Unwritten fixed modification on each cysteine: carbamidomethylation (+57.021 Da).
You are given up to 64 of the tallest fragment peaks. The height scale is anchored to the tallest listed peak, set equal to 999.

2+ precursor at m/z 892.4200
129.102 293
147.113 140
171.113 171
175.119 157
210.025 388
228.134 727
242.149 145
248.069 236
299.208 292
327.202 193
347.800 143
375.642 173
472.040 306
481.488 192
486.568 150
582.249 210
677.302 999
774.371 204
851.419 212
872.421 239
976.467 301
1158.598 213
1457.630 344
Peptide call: VAGVCSSFWLGGQCQK, high
Modifications: only the fixed ones | Backbone bonds with an ion: 6 of 15 | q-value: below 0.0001 | Organism: Caenorhabditis elegans | Observed mass: 1782.825 Da
Annotated peaks:
129.102: y1-H2O
147.113: y1
171.113: b2
228.134: b3
248.069: CS internal
299.208: a4
327.202: b4
677.302: y6
976.467: y8
1457.630: y12

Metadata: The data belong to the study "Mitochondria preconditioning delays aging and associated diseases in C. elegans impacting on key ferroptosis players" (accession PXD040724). Species sampled: Caenorhabditis elegans. Experimental condition: material: whole worms; extract: tryptic digest of worm lysate. Digest: trypsin. The instrument used was Q Exactive.